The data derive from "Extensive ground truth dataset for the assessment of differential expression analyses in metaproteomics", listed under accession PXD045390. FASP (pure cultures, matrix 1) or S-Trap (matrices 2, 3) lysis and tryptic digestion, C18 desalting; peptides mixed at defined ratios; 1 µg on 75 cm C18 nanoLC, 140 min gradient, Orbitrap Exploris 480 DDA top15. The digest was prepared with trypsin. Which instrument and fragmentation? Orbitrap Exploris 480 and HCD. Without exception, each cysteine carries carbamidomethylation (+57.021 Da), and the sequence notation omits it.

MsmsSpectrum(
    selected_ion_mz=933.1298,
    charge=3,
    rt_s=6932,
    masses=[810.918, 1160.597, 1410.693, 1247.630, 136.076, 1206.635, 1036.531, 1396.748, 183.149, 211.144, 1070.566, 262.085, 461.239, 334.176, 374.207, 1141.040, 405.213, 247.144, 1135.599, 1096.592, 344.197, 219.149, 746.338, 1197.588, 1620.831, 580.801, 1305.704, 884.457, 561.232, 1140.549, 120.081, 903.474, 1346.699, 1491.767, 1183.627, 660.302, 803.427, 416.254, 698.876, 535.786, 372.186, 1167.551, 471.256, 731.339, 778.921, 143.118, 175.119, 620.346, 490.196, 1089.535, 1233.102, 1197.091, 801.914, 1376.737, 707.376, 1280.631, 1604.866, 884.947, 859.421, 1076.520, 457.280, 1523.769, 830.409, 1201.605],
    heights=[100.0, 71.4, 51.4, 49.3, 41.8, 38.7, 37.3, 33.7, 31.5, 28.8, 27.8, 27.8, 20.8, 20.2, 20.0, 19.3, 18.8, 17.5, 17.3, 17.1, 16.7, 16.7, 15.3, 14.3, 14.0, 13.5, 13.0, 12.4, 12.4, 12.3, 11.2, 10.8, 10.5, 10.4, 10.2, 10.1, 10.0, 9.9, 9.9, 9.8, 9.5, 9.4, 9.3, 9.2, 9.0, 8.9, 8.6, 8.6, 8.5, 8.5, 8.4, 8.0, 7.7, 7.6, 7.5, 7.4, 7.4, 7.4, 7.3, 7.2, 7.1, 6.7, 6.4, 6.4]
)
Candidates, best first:
  GLYAIEDNILNNHEMPPTMVEQIR (fairly high, 90%)
Mods: none
Molecular formula: C121H193N33O39S2
Mass error: +3.6 ppm
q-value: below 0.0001
Precursor neutral mass: 2796.368 Da
Assignments:
136.076	imm Y
143.118	a(2)
175.119	y(1)
334.176	b(3)
405.213	b(4)
535.786	y(9)^2
1070.566	y(9)
1140.549	y(19)^2
1141.040	y(19)^2 isotope
1197.091	y(20)^2
1197.588	y(20)^2 isotope
1201.605	y(10)
Probable second peptide in the scan: NM[+15.9949]LDAVAVGELFSSPTAK, 2+, precursor 933.47. Ions: b(2) 262.085, b(4) 490.196, b(5) 561.232, b(6) 660.302, b(7) 731.339, b(8) 830.409, y(10) 1036.531, y(11) 1135.599, y(12) 1206.635, y(13) 1305.704, y(14) 1376.737, y(15) 1491.767